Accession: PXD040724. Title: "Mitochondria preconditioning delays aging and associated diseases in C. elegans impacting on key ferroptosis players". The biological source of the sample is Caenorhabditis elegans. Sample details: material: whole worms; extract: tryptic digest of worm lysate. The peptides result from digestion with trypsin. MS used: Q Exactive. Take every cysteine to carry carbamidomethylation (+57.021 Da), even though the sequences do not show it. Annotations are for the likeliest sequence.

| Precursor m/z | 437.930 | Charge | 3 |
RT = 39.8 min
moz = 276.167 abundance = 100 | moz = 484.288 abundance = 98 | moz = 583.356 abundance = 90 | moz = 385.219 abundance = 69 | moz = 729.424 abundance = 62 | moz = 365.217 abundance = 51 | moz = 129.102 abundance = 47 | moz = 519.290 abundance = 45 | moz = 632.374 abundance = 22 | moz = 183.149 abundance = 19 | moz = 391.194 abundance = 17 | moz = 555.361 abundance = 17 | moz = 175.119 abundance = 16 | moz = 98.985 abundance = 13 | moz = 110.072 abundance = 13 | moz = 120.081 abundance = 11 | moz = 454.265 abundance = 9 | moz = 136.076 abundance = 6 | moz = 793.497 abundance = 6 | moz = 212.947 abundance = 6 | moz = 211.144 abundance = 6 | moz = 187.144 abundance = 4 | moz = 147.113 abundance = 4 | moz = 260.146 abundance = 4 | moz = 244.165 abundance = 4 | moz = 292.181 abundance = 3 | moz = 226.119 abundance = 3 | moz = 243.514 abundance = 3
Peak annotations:
m/z 175.12: y1 +R
m/z 276.17: y2 +T
m/z 391.19: y3 +D
m/z 519.29: y4 +K
m/z 260.15: y4^2
m/z 632.37: y5 +I
m/z 729.42: y6 +P
m/z 365.22: y6^2
m/z 385.22: b3 +RID
m/z 484.29: b4 +V
m/z 583.36: b5 +V
m/z 292.18: b5^2
m/z 793.50: b7 +PI
m/z 555.36: a5
m/z 183.15: internal PI-CO
m/z 211.14: internal PI
m/z 454.27: internal PIKD
Rank 1: RIDVVPIKDTR (almost certain)
Modified residues: none; Elemental formula: C57H102N18O17; Calculated monoisotopic mass: 1310.7670 Da; Bond coverage: 8 of 10; Residues the ladder does not order: R1-D3